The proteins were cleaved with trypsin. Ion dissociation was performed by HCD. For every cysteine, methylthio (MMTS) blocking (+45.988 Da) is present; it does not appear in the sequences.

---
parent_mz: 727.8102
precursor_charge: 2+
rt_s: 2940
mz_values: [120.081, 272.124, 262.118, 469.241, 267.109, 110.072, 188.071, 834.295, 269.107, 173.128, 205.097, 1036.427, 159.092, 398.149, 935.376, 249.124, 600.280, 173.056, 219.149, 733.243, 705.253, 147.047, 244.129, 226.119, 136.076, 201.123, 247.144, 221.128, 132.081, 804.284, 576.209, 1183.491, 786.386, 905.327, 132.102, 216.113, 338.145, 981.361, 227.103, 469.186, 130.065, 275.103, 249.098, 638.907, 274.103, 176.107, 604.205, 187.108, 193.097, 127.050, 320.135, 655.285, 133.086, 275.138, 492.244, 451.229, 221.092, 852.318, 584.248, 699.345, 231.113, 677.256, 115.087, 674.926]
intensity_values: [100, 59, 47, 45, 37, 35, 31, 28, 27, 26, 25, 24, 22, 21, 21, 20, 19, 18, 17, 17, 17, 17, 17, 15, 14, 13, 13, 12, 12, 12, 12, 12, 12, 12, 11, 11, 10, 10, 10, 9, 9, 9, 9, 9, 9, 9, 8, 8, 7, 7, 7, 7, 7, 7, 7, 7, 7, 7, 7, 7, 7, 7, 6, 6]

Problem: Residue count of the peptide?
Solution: Length: 13 residues.

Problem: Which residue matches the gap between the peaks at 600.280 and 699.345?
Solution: The gap amounts to 99.065; the matching residue is valine (V) at residue mass 99.068.

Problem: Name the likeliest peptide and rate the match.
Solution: GDVFTCSVMHEAL (99%)

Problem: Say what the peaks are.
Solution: Imm-H at 110.072 | Imm-F at 120.081 | y1 at 132.102 | b2 at 173.056 | a3 at 244.129 | b3 at 272.124 | int. HEA-18 at 320.135 | int. HEA at 338.145 | int. MHE at 398.149 | y4-18 at 451.229 | int. MHEA at 469.186 | y4 at 469.241 | y5 at 600.280 | y6 at 699.345 | y7 at 786.386 | y8 at 935.376 | y9 at 1036.427 | y10 at 1183.491

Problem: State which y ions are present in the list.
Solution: y1, y4, y5, y6, y7, y8, y9 and y10.